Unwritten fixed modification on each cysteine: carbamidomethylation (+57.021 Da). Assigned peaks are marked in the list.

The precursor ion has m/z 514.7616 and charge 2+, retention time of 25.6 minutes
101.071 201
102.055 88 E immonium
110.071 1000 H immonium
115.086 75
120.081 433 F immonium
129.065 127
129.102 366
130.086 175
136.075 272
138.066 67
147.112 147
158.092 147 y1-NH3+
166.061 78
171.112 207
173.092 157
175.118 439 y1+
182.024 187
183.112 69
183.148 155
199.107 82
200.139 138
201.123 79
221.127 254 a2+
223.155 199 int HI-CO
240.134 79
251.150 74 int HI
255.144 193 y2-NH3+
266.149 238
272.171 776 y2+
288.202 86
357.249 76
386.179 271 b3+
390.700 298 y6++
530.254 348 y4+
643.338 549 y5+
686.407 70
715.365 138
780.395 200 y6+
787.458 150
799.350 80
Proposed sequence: TFHIEEPR
Confidence: very strong, 99%
PTMs: none
Chemical formula: C46H69N13O14
Matched intensity: 60%
Bond coverage: 5 of 7
Protein: GPI-anchor transamidase component PIGT (PIGT, Q969N2)
Protein positions: 550-557
Organism: Homo sapiens
Order taken from the database: T1-F2

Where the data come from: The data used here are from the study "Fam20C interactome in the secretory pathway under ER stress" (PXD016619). The sample is from Homo sapiens. Sample conditions: strain: HepG2; material: cells; genotype: FLAG-tagged Fam20C overexpression; extract: anti-FLAG immunoprecipitation, in-gel digest. Digestion was done with trypsin. Fragmentation by HCD; spectra measured on Q Exactive.